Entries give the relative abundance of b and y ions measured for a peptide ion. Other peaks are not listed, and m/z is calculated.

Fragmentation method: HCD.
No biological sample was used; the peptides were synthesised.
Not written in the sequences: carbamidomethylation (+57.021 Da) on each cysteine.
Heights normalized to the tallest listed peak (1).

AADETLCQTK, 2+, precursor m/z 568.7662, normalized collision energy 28
143.081 0.550 "b2"
147.113 0.110 "y1"
248.160 0.130 "y2"
258.108 0.400 "b3"
375.694 0.040 "y6++"
376.219 0.130 "y3"
387.151 0.120 "b4"
440.216 0.020 "y7++"
488.199 0.090 "b5"
497.729 0.090 "y8++"
533.248 0.050 "y9++"
536.250 0.650 "y4"
601.283 0.040 "b6"
649.334 0.600 "y5"
750.381 0.890 "y6"
761.313 0.010 "b7"
879.424 0.410 "y7"
889.372 0.020 "b8"
990.420 0.020 "b9"
994.451 1.000 "y8"
1065.488 0.080 "y9"

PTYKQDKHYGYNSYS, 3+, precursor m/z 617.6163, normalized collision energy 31
106.050 0.340 "y1"
199.108 0.130 "b2"
269.113 0.230 "y2"
356.145 0.010 "y3"
362.171 0.050 "b3"
431.227 0.010 "b7++"
490.266 0.060 "b4"
499.756 0.020 "b8++"
581.288 0.070 "b9++"
609.799 0.040 "b10++"
691.330 0.140 "b11++"
733.352 0.120 "b6"
748.352 0.380 "b12++"
791.868 1.000 "b13++"
826.871 0.020 "y13++"
861.446 0.030 "b7"
873.400 0.140 "b14++"
877.394 0.010 "y14++"
1161.569 0.020 "b9"

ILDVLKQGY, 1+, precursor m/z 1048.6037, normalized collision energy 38
182.081 0.050 "y1"
227.175 0.260 "b2"
239.103 0.010 "y2"
342.202 1.000 "b3"
367.161 0.030 "y3"
441.271 0.140 "b4"
495.256 0.090 "y4"
554.355 0.010 "b5"
810.508 0.020 "b7"

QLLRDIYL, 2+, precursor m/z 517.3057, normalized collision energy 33
132.102 0.619 "y1"
242.150 0.119 "b2"
295.165 0.643 "y2"
313.685 0.143 "b5++"
370.227 0.048 "b6++"
451.758 0.262 "b7++"
511.335 0.048 "b4"
626.362 0.667 "b5"
679.377 0.238 "y5"
739.446 0.929 "b6"
792.461 1.000 "y6"
902.509 0.452 "b7"
905.545 0.214 "y7"

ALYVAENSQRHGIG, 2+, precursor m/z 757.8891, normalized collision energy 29
185.128 0.260 "b2"
348.192 0.810 "b3"
383.204 0.130 "y4"
434.723 0.050 "y8++"
447.260 0.210 "b4"
499.244 0.160 "y9++"
534.763 0.210 "y10++"
539.305 0.130 "y5"
584.297 0.410 "y11++"
635.320 0.230 "b11++"
663.831 0.410 "b12++"
665.829 0.620 "y12++"
667.363 0.120 "y6"
720.373 0.280 "b13++"
722.371 0.080 "y13++"
754.395 0.230 "y7"
868.438 0.360 "y8"
997.481 0.520 "y9"
1068.518 1.000 "y10"
1132.575 0.140 "b10"
1167.587 0.390 "y11"
1330.650 0.190 "y12"

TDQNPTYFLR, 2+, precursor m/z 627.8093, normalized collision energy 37
175.119 0.210 "y1"
217.082 0.170 "b2"
288.203 0.090 "y2"
345.140 0.080 "b3"
398.721 0.050 "y6++"
435.271 0.160 "y3"
459.183 0.030 "b4"
598.335 0.160 "y4"
699.382 0.150 "y5"
796.435 1.000 "y6"
910.478 0.250 "y7"
1038.537 0.070 "y8"

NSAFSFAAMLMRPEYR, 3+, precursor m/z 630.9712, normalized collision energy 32
175.119 0.130 "y1"
202.082 0.440 "b2"
273.119 0.340 "b3"
338.182 0.310 "y2"
420.188 0.030 "b4"
482.755 0.020 "y7++"
548.276 0.050 "y8++"
564.278 0.110 "y4"
583.794 0.110 "y9++"
619.313 0.290 "y10++"
664.318 0.020 "b12++"
692.847 0.440 "y11++"
736.363 1.000 "y12++"
809.897 0.950 "y13++"
845.416 0.640 "y14++"
888.932 0.100 "y15++"
964.503 0.020 "y7"

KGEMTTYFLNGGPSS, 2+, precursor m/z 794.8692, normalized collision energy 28
186.124 0.020 "b2"
193.082 0.050 "y2"
290.135 1.000 "y3"
315.166 0.040 "b3"
347.156 0.190 "y4"
404.178 0.160 "y5"
446.207 0.070 "b4"
518.221 0.180 "y6"
547.254 0.100 "b5"
621.795 0.100 "b11++"
631.305 0.130 "y7"
648.302 0.120 "b6"
650.306 0.030 "b12++"
742.348 0.040 "b14++"
778.373 0.090 "y8"
811.365 0.270 "b7"
941.436 0.040 "y9"
958.434 0.290 "b8"
1042.484 0.020 "y10"
1071.518 0.360 "b9"
1185.561 0.190 "b10"
1242.582 0.090 "b11"
1299.604 0.300 "b12"

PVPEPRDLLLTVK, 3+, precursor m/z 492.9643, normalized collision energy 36
147.113 0.710 "y1"
197.128 0.500 "b2"
246.181 0.420 "y2"
347.229 0.250 "y3"
452.748 0.010 "b8++"
460.313 0.090 "y4"
509.290 0.380 "b9++"
527.835 0.740 "y9++"
573.397 0.020 "y5"
592.356 0.050 "y10++"
640.882 1.000 "y11++"
686.481 0.030 "y6"
690.417 0.070 "y12++"
801.508 0.030 "y7"
904.489 0.020 "b8"
1017.573 0.500 "b9"
1054.662 0.150 "y9"
1183.704 0.010 "y10"

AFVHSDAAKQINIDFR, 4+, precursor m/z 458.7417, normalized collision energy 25
175.119 0.040 "y1"
219.113 0.220 "b2"
275.653 0.060 "y4++"
322.187 0.700 "y2"
389.216 0.030 "y6++"
437.214 0.600 "y3"
453.246 0.110 "y7++"
455.240 0.040 "b4"
505.595 0.470 "y13+++"
517.293 0.050 "y8++"
528.267 0.090 "b10++"
538.618 1.000 "y14+++"
550.298 0.340 "y4"
552.812 0.060 "y9++"
584.809 0.130 "b11++"
587.641 0.650 "y15+++"
641.831 0.180 "b12++"
645.844 0.040 "y11++"
657.299 0.080 "b6"
664.341 0.240 "y5"
689.360 0.500 "y12++"
728.336 0.090 "b7"
757.889 0.110 "y13++"
777.425 0.130 "y6"
799.373 0.090 "b8"
905.484 0.070 "y7"
927.468 0.030 "b9"